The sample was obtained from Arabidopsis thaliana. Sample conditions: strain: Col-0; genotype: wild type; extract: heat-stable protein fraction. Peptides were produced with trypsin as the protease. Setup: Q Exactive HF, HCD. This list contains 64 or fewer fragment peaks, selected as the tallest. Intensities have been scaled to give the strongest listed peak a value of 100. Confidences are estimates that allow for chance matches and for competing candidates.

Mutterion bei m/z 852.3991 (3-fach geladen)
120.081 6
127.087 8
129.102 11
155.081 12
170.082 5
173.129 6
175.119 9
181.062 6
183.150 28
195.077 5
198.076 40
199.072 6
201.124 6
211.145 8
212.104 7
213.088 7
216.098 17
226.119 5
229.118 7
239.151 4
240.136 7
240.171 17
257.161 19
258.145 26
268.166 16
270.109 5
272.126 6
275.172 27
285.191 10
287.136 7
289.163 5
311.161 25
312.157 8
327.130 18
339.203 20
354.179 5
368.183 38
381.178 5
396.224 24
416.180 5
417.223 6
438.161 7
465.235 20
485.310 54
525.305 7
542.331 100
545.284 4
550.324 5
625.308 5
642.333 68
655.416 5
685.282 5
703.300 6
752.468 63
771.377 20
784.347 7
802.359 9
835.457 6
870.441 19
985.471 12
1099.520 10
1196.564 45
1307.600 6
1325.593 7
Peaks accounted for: 175.119 y1, 199.072 b2-NH3, 216.098 b2, 270.109 b3-NH3, 272.126 int AEA, 287.136 b3, 289.163 y3, 327.130 int PND, 354.179 int PQQ, 416.180 b4, 417.223 y4, 545.284 y5, 625.308 y6-NH3, 642.333 y6, 685.282 b7-H2O, 703.300 b7, 771.377 y7, 784.347 b8-H2O, 802.359 b8, 870.441 y8, 985.471 y9, 1099.520 y10, 1196.564 y11, 1307.600 y12-H2O
Best candidate: SQAEASEVVETVEPNDVEPQQGGR
How sure: 99%
Modified residues: none
Intensity explained: 31%
Cleavages seen: 15 of 23
Precursor neutral mass: 2554.175 Da